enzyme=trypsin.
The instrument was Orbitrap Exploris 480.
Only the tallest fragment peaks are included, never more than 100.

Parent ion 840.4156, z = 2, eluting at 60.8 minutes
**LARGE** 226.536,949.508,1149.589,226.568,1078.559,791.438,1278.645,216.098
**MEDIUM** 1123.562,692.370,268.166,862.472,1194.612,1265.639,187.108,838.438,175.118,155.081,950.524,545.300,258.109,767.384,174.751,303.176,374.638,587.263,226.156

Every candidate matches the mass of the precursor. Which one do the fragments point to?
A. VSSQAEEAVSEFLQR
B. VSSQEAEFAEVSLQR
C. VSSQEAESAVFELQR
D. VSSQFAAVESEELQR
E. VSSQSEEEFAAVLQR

Which one? C, VSSQEAESAVFELQR. The number of matched b and y ions is 7 for A, 7 for B, 11 for C, 5 for D and 4 for E.

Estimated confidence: firm
Annotated peaks:
y1+ 175.118
b2+ 187.108
int SQ 216.098
int QE 258.109
y2+ 303.176
y4+ 545.300
y5+ 692.370
y6+ 791.438
y7+ 862.472
y8+ 949.508
y9+ 1078.559
y10+ 1149.589
y11+ 1278.645